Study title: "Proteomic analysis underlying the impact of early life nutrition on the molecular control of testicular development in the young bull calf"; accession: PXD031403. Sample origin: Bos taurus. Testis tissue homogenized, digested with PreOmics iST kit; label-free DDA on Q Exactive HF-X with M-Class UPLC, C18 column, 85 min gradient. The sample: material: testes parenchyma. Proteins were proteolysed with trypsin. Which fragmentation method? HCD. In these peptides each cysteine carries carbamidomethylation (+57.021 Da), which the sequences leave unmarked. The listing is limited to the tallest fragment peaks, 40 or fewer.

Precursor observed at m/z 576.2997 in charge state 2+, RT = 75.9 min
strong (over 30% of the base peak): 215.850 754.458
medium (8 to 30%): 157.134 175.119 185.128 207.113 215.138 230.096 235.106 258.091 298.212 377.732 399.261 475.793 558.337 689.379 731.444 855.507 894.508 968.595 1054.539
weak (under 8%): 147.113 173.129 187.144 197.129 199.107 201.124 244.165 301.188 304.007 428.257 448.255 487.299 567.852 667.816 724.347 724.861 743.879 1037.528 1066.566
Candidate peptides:
  PCYGILFGPK | 99%
PTMs: only the fixed ones
Formula: C55H82N12O13S
Explained intensity: 19%
Interpreted peaks:
| m/z | ion |
|---|---|
| 147.11 | y1+ |
| 244.17 | y2+ |
| 301.19 | y3+ |
| 448.26 | y4+ |
| 731.44 | y7+ |
| 894.51 | y8+ |
| 1054.54 | y9+ |
| 258.09 | b2+ |
| 230.10 | a2+ |